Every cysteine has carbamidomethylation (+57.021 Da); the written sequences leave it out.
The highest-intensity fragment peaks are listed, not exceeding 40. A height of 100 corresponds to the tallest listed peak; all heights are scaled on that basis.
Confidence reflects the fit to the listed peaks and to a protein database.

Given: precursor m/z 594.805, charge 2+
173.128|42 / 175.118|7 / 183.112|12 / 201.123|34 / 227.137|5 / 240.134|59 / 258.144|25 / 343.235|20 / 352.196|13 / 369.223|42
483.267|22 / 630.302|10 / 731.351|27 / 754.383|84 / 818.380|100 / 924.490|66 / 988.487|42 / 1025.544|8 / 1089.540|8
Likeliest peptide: VTGISTM[+15.9949]NPPR (confidence 0.99)
PTMs: oxidation on M7
Monoisotopic mass: 1187.5969 Da
Bonds covered: 9 of 10
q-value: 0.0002
Precursor neutral mass: 1187.595 Da
Residues whose order the peaks leave open: none
Ion assignments:
818.380,y7
754.383,y7-CH4SO
924.490,y9-CH4SO
240.134,b3-H2O
173.128,a2
988.487,y9
369.223,y3
201.123,b2
731.351,y6
258.144,b3
483.267,y4
352.196,y3-NH3
183.112,b2-H2O
630.302,y5
1089.540,y10
175.118,y1

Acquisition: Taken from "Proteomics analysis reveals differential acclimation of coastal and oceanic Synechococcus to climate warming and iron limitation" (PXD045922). The sample: organism: Synechococcus sp; material: cells; medium: Aquil synthetic seawater. The proteins underwent trypsin digestion. Instrument for these spectra: Q Exactive.